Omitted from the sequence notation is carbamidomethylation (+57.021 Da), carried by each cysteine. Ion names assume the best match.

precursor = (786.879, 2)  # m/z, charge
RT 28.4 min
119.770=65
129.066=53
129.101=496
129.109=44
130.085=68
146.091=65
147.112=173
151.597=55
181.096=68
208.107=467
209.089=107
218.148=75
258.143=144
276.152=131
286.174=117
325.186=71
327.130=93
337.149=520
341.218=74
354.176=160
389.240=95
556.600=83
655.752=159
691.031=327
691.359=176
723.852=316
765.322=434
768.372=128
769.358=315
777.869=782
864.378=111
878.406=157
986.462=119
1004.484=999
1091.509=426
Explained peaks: 147.112 (y1) | 276.152 (y2) | 389.240 (y3) | 691.359 (y6) | 1004.484 (y9) | 1091.509 (y10) | 354.176 (b3) | 129.101 (y1-H2O) | 130.085 (y1-NH3) | 258.143 (y2-H2O) | 208.107 (b2-H2O) | 209.089 (b2-NH3) | 337.149 (b3-NH3) | 864.378 (b8-H2O) | 777.869 (parent-H2O++)
Call: QPQQSPTDNSTLEK
Match probability: 99%
Protein: EXOC3 (MEDL_55763, A0A8S3UBG7); Neutral mass: 1571.743 Da

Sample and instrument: The sample comes from Mytilus edulis. Sample conditions: material: digestive gland mitochondria; extract: phosphoprotein enrichment; treatment: normoxic control. For digestion, trypsin was used. Acquisition was done on Q Exactive.